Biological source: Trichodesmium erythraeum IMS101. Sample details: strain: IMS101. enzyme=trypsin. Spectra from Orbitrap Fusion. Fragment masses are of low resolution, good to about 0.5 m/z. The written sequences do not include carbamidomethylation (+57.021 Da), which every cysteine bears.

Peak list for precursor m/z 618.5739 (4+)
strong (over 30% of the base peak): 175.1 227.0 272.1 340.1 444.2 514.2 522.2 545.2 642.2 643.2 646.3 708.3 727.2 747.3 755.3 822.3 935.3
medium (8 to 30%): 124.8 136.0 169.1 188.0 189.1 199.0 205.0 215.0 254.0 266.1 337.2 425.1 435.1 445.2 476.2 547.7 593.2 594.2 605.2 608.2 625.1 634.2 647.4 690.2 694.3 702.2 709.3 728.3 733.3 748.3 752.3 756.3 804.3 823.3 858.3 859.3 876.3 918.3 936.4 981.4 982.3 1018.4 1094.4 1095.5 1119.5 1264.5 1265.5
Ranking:
1. NRQDQLPELIGTTEETTTGIVR - 0.99
Modifications: none
Calculated monoisotopic mass: 2470.2663 Da
Share of listed intensity explained: 45%
Source protein: Adenosylhomocysteinase (ahcY, Q111K6)
Position in protein: 143-164
Observed mass: 2470.266 Da
Peak labels: 136.0: b2^2, 175.1: y1, 254.0: b2-17, 444.2: y4, 514.2: b4, 545.2: y5, 547.7: b9^2, 625.1: b5-17, 642.2: b5, 643.2: b5 iso1, 646.3: y6, 647.4: y6 iso1, 727.2: a6, 747.3: y7, 748.3: y7 iso1, 755.3: b6, 756.3: b6 iso1, 876.3: y8, 981.4: b8, 982.3: b8 iso1, 1094.4: b9, 1095.5: b9 iso1, 1264.5: y12 or b11